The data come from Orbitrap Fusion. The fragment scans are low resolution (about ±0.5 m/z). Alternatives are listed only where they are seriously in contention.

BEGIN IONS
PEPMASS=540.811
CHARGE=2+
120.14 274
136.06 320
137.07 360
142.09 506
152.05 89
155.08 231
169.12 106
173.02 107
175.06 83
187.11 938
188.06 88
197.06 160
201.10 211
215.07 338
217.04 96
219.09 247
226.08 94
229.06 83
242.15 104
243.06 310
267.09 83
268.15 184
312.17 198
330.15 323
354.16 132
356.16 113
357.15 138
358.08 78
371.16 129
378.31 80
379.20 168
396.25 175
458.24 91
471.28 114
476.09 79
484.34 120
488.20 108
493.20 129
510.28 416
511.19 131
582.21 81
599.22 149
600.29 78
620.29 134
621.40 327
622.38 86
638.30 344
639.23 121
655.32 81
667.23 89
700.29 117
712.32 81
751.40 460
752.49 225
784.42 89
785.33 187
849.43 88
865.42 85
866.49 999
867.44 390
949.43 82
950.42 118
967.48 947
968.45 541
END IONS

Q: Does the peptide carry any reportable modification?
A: Yes. To be listed: a heavy SILAC label on K9.

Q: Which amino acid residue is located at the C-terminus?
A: The residue is lysine (K).

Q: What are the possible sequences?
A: ITDLQNQLK(+8.01) (0.99)

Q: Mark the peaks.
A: 866.49 is y7, 967.48 is y8, 187.11 is a2, 968.45 is y8 isotope, 751.40 is y6, 510.28 is y4, 867.44 is y7 isotope, 137.07 is y1-H2O, 638.30 is y5, 215.07 is b2, 330.15 is b3, 155.08 is y1, 752.49 is y6 isotope, 312.17 is b3-H2O, 785.33 is a7, 268.15 is y2, 396.25 is y3, 379.20 is y3-NH3, 197.06 is b2-H2O, 511.19 is y4 isotope, 493.20 is y4-NH3, 639.23 is y5 isotope, 484.34 is y8^2+, 950.42 is y8-NH3, 667.23 is b6-H2O, 849.43 is y7-NH3, 949.43 is y8-H2O, 378.31 is y3-H2O

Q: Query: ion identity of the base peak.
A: m/z: 866.49 | Ion: y7 | Description: the last 7 residues (DLQNQLK), charge 1+

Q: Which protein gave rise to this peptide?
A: Hyaluronan mediated motility receptor (HMMR, O75330), residues 537 to 545.